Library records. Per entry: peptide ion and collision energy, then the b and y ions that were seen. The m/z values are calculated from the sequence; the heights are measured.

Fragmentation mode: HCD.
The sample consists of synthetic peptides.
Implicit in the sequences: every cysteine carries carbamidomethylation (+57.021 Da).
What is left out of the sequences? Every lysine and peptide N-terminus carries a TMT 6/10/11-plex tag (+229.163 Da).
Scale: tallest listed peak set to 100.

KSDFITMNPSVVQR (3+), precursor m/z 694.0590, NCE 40
175.119 35 y1
303.178 4 y2
343.203 3 y6 2+
395.247 100 b3 2+
402.246 6 y3
468.781 22 b4 2+
501.314 5 y4
525.323 23 b5 2+
575.847 16 b6 2+
587.428 2 b1
588.346 9 y5
641.367 6 b7 2+
685.399 26 y6
698.389 14 b8 2+
789.487 10 b3
799.442 12 y7
930.483 8 y8
936.555 5 b4
1031.530 6 y9
1049.640 3 b5
1144.614 2 y10
1291.683 4 y11

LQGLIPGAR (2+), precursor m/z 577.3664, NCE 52
175.119 61 y1
246.156 6 y2
303.178 3 y3
343.254 41 b1
400.230 44 y4
471.313 50 b2
513.314 6 y5
528.334 100 b3
626.398 2 y6
641.418 31 b4
683.420 6 y7
754.502 3 b5
811.478 3 y8

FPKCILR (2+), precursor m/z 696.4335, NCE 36
175.119 64 y1
288.203 7 y2
377.239 72 b1
401.287 5 y3
474.291 2 b2
496.294 12 b4 2+
508.318 38 y6 2+
552.836 16 b5 2+
561.318 5 y4
609.378 22 b6 2+
831.549 3 b3
918.576 4 y5
991.580 6 b4
1015.628 100 y6
1104.664 11 b5

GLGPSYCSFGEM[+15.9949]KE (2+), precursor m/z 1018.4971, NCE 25
287.192 32 b1
400.276 95 b2
457.297 73 b3
505.318 18 y2
641.382 25 b5
652.354 43 y3
790.352 27 y11 2+
804.445 43 b6
818.863 23 y12 2+
838.418 43 y5
875.405 34 y13 2+
944.971 100 b13 2+
1051.508 18 b8
1072.518 27 y7
1198.576 39 b9
1232.549 34 y8
1384.641 41 b11
1395.612 14 y9
1579.697 27 y11
1636.719 41 y12

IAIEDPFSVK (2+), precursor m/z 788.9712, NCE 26
343.254 18 b1
376.276 11 y1
414.291 14 b2
527.375 11 b3
656.418 14 b4
771.445 100 b5
806.497 96 y5
921.524 11 y6
1050.567 14 y7
1163.651 7 y8
1201.667 7 b9
1234.688 18 y9

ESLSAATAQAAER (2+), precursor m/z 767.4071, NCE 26
175.119 100 y1
304.162 6 y2
359.213 94 b1
375.199 7 y3
446.236 51 y4
559.329 54 b3
574.294 9 y5
645.331 15 y6
646.361 35 b4
717.398 32 b5
788.435 27 b6
817.416 25 y8
888.453 19 y9
889.483 24 b7
960.520 13 b8
975.485 33 y10
1088.578 27 b9
1159.616 12 b10
1175.601 35 y12
1230.653 8 b11
1359.695 29 b12

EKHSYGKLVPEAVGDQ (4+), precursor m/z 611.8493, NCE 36
147.076 35 y1
262.103 12 y2
319.125 6 y3
358.739 2 b2 2+
359.213 1 b1
418.193 3 y4
427.268 5 b3 2+
470.784 5 b4 2+
506.640 7 b7 3+
544.334 31 b8 3+
552.316 2 b5 2+
577.357 100 b9 3+
609.708 2 b10 3+
652.722 57 b11 3+
676.401 47 b12 3+
709.424 8 b13 3+
715.326 2 y7
728.431 4 b14 3+
759.456 2 b7 2+
766.774 11 b15 3+
815.998 6 b8 2+
865.532 12 b9 2+
978.580 2 b11 2+
1014.098 3 b12 2+

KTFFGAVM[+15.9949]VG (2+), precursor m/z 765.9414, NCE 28
175.108 2 y2
322.143 13 y3
421.212 2 y4
520.321 3 b5 2+
555.839 19 b6 2+
587.428 3 b1
605.373 50 b7 2+
678.891 100 b8 2+
688.476 1 b2
728.425 43 b9 2+
835.544 2 b3
982.613 2 b4
1039.634 2 b5
1110.671 6 b6
1209.740 9 b7

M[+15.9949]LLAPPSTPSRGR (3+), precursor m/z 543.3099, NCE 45
175.119 100 y1
194.624 2 y3 2+
232.140 21 y2
286.667 23 y5 2+
337.191 7 y6 2+
377.206 51 b1
380.707 3 y7 2+
388.242 4 y3
429.233 34 y8 2+
475.274 11 y4
477.759 37 y9 2+
490.290 71 b2
513.278 15 y10 2+
572.326 33 y5
603.374 36 b3
673.374 8 y6
674.411 31 b4
760.406 13 y7
857.459 28 y8
954.512 13 y9
1025.549 3 y10

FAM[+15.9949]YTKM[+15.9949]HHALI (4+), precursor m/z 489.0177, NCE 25
132.102 18 y1
245.186 8 y2
377.239 2 b1
448.276 16 b2
453.282 2 y4
500.930 1 b8 3+
546.616 34 b9 3+
547.821 8 y7 2+
570.295 100 b10 3+
595.311 9 b3
598.345 9 y8 2+
607.990 75 b11 3+
608.844 2 b6 2+
679.876 10 y9 2+
737.376 1 y6
750.891 2 b8 2+
758.374 1 b4

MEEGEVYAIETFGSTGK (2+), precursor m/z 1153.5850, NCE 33
361.211 32 b1
376.276 46 y1
433.297 50 y2
490.253 39 b2
534.345 35 y3
619.296 48 b3
621.377 13 y4
676.317 27 b4
678.398 54 y5
805.360 100 b5
825.467 38 y6
904.428 82 b6
926.514 50 y7
1055.557 42 y8
1067.492 34 b7
1138.529 51 b8
1168.641 27 y9
1239.678 18 y10
1251.613 30 b9
1402.742 12 y11